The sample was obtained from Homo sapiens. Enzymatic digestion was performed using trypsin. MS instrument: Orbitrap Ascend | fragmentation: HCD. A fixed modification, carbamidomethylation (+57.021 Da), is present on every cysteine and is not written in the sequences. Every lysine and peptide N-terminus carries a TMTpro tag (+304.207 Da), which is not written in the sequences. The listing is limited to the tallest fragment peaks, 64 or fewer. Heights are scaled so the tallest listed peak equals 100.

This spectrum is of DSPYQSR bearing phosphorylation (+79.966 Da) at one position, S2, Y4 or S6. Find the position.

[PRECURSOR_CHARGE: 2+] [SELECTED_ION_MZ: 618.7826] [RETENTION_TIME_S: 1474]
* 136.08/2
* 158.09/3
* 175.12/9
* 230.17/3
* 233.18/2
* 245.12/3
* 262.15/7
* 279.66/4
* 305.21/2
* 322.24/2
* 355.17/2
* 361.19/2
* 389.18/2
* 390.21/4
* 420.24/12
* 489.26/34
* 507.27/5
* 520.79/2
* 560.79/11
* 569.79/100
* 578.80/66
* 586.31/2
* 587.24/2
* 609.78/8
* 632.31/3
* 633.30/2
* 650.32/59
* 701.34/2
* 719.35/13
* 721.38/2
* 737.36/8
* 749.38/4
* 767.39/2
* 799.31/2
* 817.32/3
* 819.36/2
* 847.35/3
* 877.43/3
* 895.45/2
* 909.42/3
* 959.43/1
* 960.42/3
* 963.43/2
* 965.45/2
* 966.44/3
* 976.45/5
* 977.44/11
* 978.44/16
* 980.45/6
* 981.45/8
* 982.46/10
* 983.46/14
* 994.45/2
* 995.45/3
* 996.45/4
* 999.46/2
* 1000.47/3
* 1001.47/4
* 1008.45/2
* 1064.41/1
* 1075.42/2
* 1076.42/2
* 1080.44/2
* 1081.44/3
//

Assigned site S2: DS(ph)PYQSR. What is seen for b(2) at 587.24 and y(5) at 650.32 fits S2 and does not fit Y4. It is S2, and not S6, that fits y(2) at 262.15, y(3) at 390.21 and y(5) at 650.32.

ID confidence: secure
Peak annotations: [(136.08, "immonium Y"), (158.09, "y(1)-NH3"), (175.12, "y(1)"), (245.12, "y(2)-NH3"), (262.15, "y(2)"), (305.21, "whole tag"), (389.18, "internal PYQ"), (390.21, "y(3)"), (420.24, "b(1)"), (489.26, "b(2)-H3PO4"), (569.79, "p-H3PO4^2"), (586.31, "b(3)-H3PO4"), (587.24, "b(2)"), (609.78, "p-H2O^2"), (632.31, "y(5)-H2O"), (633.30, "y(5)-NH3"), (650.32, "y(5)"), (719.35, "y(6)-H3PO4"), (749.38, "b(4)-H3PO4"), (799.31, "y(6)-H2O"), (817.32, "y(6)"), (819.36, "a(4)"), (847.35, "b(4)"), (877.43, "b(5)-H3PO4")]